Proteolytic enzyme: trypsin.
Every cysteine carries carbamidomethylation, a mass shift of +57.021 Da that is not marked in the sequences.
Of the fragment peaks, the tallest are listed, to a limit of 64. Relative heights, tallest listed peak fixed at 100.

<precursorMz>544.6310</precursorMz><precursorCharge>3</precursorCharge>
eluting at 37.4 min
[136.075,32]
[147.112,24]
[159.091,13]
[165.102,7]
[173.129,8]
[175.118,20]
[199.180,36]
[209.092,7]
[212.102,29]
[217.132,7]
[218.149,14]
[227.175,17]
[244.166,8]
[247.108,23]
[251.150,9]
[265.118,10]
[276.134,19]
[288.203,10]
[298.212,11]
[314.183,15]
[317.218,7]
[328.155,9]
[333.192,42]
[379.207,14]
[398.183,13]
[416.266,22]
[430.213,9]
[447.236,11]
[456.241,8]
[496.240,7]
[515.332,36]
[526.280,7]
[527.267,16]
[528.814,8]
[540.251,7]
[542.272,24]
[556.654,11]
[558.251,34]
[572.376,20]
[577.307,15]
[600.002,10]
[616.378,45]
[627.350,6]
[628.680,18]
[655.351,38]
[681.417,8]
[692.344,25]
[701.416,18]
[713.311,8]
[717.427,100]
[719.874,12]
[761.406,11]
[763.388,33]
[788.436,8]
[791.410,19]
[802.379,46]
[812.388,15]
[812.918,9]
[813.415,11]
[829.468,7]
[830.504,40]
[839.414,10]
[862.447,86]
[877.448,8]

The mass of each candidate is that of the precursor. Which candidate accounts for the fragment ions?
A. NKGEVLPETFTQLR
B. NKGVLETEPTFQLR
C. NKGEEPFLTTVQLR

The answer is C. Number of matched b and y ions: 3 for A, 3 for B and 10 for C.

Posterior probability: 99%
Peak annotations:
m/z 175.118: y1
m/z 288.203: y2
m/z 328.155: b6^2
m/z 416.266: y3
m/z 515.332: y4
m/z 528.814: y9-H2O^2
m/z 540.251: b5-H2O
m/z 558.251: b5
m/z 616.378: y5
m/z 717.427: y6
m/z 802.379: b7
m/z 830.504: y7